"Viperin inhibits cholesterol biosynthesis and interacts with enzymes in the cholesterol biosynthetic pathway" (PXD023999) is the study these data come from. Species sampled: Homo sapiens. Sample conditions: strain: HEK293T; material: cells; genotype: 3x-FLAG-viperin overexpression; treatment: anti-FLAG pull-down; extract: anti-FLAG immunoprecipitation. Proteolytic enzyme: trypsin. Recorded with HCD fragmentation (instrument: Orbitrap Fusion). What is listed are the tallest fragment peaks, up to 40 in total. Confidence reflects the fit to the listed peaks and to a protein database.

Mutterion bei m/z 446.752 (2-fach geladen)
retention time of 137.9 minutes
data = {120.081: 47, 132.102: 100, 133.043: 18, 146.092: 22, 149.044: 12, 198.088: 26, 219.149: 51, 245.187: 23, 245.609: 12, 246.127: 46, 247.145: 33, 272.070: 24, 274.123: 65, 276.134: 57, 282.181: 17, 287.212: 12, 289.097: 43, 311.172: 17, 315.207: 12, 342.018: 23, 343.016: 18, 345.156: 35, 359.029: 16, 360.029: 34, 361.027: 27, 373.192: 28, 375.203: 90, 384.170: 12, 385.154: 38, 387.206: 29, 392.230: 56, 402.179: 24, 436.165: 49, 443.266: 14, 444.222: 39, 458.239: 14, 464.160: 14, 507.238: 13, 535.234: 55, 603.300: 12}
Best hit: VFQC(cam)LLI (0.95)
Mods: carbamidomethylation on C4
Elemental formula: C42H69N9O10S
Monoisotopic mass: 891.4888 Da
Share of listed intensity explained: 42%
Bond coverage: 5 of 6
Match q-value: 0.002
Protein's organism: Homo sapiens
Neutral mass: 891.489 Da
Termini: one end was not made by the enzyme
Order taken from the database: V1-F2
Marked peaks: [(120.081, "immonium F"), (132.102, "y1+"), (133.043, "immonium C(cam)"), (219.149, "a2+"), (245.187, "y2+"), (247.145, "b2+"), (375.203, "b3+"), (387.206, "internal C(cam)LL"), (402.179, "internal QC(cam)L"), (436.165, "internal FQC(cam)"), (507.238, "a4+"), (535.234, "b4+")]